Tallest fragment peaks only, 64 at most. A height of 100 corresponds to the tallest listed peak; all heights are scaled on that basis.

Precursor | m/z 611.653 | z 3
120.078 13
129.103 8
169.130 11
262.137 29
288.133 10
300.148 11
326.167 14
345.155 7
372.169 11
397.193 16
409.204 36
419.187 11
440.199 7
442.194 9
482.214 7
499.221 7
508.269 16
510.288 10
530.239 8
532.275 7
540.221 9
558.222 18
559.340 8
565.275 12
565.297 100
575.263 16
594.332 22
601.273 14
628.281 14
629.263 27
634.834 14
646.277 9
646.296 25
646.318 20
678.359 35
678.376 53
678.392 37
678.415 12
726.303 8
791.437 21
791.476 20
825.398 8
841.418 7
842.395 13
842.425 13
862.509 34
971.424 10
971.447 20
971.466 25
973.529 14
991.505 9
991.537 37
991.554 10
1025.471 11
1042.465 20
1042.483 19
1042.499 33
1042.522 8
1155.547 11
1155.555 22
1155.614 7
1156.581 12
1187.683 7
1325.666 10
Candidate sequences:
1) FGAGAGNAPVEALIGVFDK, 99%
Molecular formula: C84H129N21O25
Explained intensity: 60%
Cleavages seen: 10 of 18
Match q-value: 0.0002
Precursor neutral mass: 1831.937 Da
Residues whose order the peaks leave open: F1-N7, P9-V10, D18-K19
Ion assignments:
120.078	immonium F
129.103	y1-H2O
262.137	y2
326.167	internal-PVE
409.204	y3
419.187	internal-GVFD
508.269	y4
510.288	internal-PVEAL
558.222	b7-NH3
565.297	y5
575.263	b7
594.332	y11++
628.281	b8-H2O
629.263	b8-NH3
646.296	b8
678.359	y13-NH3++
678.376	y6
726.303	b9-NH3
791.476	y7
825.398	b10-NH3
842.425	b10
862.509	y8
971.466	b11
973.529	y9-H2O
991.554	y9
1025.471	b12-NH3
1042.499	b12
1155.555	b13
1187.683	y11
1325.666	b15

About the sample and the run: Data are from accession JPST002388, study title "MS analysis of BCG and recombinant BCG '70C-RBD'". The study checks expression of a recombinant fusion protein (MPB70 C-terminal region with the SARS-CoV-2 spike receptor-binding domain) in Mycobacterium bovis BCG. Culture filtrate and cell lysate of parental BCG and recombinant BCG 70C-RBD were separated by SDS-PAGE, and bands near 40 and 60 kDa were analysed by LC-MS/MS. Recorded for this sample: organism: Mycobacterium bovis BCG; medium: Sauton medium; extract: SDS-PAGE gel band, in-gel trypsin digest. Protein cleavage by trypsin. Measurements were performed with TripleTOF 5600 as the instrument.